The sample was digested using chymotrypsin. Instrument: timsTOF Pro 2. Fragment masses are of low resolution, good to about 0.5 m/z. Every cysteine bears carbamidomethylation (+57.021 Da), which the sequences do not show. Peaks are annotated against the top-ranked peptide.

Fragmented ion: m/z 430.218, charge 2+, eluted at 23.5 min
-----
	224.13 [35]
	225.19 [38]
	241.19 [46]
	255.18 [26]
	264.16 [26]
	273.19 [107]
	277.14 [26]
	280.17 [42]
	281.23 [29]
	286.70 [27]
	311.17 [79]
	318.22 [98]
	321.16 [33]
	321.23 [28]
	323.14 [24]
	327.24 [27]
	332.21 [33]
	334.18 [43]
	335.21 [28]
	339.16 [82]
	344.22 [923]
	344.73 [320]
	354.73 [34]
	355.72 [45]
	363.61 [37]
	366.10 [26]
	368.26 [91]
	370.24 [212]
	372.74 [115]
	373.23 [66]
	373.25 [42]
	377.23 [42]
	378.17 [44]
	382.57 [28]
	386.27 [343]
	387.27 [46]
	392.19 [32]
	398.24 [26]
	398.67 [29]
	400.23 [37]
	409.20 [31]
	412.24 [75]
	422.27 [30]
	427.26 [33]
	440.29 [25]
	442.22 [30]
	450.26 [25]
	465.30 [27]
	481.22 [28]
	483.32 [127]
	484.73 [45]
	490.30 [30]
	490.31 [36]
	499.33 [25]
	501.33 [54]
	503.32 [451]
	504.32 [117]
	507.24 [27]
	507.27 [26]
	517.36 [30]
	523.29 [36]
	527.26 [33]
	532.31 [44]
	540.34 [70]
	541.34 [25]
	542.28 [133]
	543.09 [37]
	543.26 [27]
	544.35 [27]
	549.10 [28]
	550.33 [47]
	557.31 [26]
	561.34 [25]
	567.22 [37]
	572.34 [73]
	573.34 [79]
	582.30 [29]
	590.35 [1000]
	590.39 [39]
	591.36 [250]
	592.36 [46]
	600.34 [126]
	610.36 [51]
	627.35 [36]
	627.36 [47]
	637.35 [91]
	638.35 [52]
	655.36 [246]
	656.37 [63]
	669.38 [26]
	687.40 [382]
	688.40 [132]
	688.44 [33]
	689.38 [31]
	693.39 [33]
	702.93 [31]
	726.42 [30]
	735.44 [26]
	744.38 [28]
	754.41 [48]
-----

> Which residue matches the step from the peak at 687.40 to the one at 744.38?
With a residue mass of 57.02, glycine (G) matches the gap of 56.98.

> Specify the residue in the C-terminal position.
Tryptophan, written W.

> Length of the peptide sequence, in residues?
8 residues long.

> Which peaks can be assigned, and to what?
y2 +LW at 318.22 | y4 +GK at 503.32 | y5 +S at 590.35 | y6 +P at 687.40 | y6++ at 344.22 | y7 +G at 744.38 | y7++ at 372.74 | b6 at 542.28 | b7 +L at 655.36 | y5-H2O at 572.34 | y6-H2O at 669.38 | y7-H2O at 726.42 | b4-H2O at 339.16 | b7-H2O at 637.35 | y4 M+1 at 504.32 | b6 M+1 at 543.09 | b7 M+1 at 656.37 | y6 M+1 at 688.40

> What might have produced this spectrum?
DGPSGKLW (high)

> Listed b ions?
b6 and b7.